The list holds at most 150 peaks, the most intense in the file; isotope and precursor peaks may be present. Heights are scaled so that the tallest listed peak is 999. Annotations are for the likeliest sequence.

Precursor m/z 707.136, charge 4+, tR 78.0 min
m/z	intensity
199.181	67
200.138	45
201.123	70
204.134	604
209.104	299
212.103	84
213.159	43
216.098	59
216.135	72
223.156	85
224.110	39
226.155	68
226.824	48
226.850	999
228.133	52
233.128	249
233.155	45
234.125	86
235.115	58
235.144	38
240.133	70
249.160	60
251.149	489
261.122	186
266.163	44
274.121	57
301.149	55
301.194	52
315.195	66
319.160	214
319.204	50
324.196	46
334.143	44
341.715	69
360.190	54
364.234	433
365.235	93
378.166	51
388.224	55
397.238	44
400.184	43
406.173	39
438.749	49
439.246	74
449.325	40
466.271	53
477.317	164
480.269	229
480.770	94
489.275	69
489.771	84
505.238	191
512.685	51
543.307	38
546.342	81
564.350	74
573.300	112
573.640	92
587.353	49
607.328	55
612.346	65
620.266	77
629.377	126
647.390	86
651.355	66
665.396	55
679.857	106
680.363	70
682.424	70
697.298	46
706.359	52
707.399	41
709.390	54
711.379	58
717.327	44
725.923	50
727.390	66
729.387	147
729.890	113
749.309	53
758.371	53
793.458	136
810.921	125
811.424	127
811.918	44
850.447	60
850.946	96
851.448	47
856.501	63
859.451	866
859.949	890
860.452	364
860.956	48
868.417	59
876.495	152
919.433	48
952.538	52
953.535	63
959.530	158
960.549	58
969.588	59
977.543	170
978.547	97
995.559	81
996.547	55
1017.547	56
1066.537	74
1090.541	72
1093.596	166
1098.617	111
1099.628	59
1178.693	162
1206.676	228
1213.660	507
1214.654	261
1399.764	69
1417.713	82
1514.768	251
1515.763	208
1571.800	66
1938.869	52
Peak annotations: 200.14 internal-VQ-CO, 201.12 internal-IS, 204.13 y(2)+, 213.16 internal-VL, 223.16 a(2)+, 228.13 internal-VQ, 233.13 internal-PY-CO, 251.15 b(2)+, 261.12 internal-PY, 301.15 y(3)-H2O+, 319.16 y(3)+, 324.20 b(6)-H2O++, 360.19 internal-PYV, 364.23 b(3)+, 365.24 b(3)+ iso1, 388.22 b(7)-H2O++, 438.75 b(8)-H2O++, 439.25 b(8)-NH3++, 449.33 a(4)+, 477.32 b(4)+, 489.28 b(9)-H2O++, 489.77 b(9)-NH3++, 505.24 y(4)+, 546.34 b(5)-H2O+, 564.35 b(5)+, 573.30 y(14)+++, 573.64 y(14)+++ iso1, 620.27 y(5)+, 629.38 internal-PYVLR, 647.39 b(6)-H2O+, 665.40 b(6)+, 679.86 y(11)++, 680.36 y(11)++ iso1, 729.39 y(12)++, 729.89 y(12)++ iso1, 749.31 y(6)+, 793.46 b(7)+, 810.92 y(13)++, 811.42 y(13)++ iso1, 811.92 y(13)++ iso2, 850.45 y(14)-H2O++, 850.95 y(14)-NH3++, 851.45 y(14)-NH3++ iso1, 859.45 y(14)++, 859.95 y(14)++ iso1, 860.45 y(14)++ iso2, 860.96 y(14)++ iso3, 876.50 b(8)-H2O+, 977.54 b(9)-H2O+, 978.55 b(9)-H2O+ iso1, 995.56 b(9)+
Call: IHLISTQTTIPYVLRVQLEDWN[Deamidated]GK
Posterior probability: 99%
Could also be: none in contention
Modifications: deamidation on N22
Theoretical neutral mass: 2824.5123 Da
Backbone bonds with an ion: 16 of 23
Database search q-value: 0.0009
Taxon: Equus caballus
Stretches of unproven order: I1-H2, L14-L18, G23-K24

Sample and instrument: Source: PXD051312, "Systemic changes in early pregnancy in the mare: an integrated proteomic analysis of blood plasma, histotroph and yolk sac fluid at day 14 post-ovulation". The biological material was derived from Equus caballus. The study examines systemic proteome changes in early equine pregnancy by comparing blood plasma from pregnant and non-pregnant Thoroughbred mares at day 14 after ovulation. Plasma results were aligned with proteomes of uterine fluid (histotroph) and conceptus yolk sac fluid from 14-day pregnant mares. Experimental condition: health: non-pregnant; time: day 14 post-ovulation. Cleavage enzyme: trypsin. Peptides were fragmented with HCD.